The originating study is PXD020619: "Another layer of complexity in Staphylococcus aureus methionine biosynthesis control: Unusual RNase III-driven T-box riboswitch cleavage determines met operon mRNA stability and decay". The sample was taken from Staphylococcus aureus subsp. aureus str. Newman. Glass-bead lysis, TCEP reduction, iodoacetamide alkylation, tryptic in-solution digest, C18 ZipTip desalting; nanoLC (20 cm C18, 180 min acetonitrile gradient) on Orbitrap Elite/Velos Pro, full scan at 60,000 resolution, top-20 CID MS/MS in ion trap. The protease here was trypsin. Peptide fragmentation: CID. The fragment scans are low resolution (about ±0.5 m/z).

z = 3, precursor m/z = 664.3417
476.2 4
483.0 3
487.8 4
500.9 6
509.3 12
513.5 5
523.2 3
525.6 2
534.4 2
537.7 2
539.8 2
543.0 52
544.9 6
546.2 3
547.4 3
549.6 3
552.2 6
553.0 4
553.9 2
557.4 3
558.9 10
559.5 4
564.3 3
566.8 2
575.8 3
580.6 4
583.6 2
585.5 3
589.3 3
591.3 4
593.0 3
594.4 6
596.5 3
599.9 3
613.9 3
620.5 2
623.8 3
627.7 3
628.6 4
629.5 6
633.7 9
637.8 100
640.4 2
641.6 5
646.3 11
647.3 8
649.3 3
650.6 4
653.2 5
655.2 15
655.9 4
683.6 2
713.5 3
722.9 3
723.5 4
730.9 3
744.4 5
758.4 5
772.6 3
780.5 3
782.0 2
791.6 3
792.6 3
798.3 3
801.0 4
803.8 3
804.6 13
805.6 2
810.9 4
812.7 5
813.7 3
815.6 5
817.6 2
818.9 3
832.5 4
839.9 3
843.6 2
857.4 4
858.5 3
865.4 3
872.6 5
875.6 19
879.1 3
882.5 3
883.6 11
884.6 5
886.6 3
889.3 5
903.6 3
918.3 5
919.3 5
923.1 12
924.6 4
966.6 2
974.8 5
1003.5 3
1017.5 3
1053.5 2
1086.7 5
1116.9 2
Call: M(ox)NKTDLINAVAEQADLTK, firm
Chemical formula: C83H143N23O31S; Precursor error: -0.4 ppm; Matched intensity: 11%; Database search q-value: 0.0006; Species: Staphylococcus aureus; Observed mass: 1990.003 Da
What each peak is:
  875.6 y8
  804.6 y7
  509.3 b9(2+)
  558.9 b10(2+)
  832.5 b7
  547.4 y5
  805.6 y7 isotope